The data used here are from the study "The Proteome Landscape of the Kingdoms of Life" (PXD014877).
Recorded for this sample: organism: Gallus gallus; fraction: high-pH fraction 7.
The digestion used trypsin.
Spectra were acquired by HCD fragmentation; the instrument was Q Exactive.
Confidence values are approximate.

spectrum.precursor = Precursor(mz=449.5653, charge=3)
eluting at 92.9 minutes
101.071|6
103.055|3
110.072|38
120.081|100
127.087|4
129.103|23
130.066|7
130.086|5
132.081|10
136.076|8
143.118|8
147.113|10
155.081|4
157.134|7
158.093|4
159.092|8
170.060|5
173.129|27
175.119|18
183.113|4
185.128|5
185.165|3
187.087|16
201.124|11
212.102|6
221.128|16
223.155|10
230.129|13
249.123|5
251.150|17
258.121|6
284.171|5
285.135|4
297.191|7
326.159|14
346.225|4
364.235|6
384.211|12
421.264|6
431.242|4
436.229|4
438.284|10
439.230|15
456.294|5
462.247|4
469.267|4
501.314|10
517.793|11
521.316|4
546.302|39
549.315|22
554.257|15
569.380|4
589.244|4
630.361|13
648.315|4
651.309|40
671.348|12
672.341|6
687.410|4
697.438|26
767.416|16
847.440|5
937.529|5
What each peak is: 175.119 -> y1 +R, 439.230 -> y3 +TY, 554.257 -> y4 +D, 651.309 -> y5 +P, 326.159 -> y5 2+, 251.150 -> b2 +HL, 364.235 -> b3 +I, 549.315 -> b5 +GQ, 158.093 -> y1-NH3, 346.225 -> b3-H2O, 223.155 -> a2, 101.071 -> imm Q, 110.072 -> imm H, 120.081 -> imm F, 136.076 -> imm Y
Candidate: HLIGQFPDTYR [0.99]
Mods: none | Elemental formula: C62H91N17O17 | Precursor error: -2.8 ppm | Explained intensity: 42% | Bond coverage: 7 of 10 | Observed mass: 1345.674 Da | Cleavage: one end was not made by the enzyme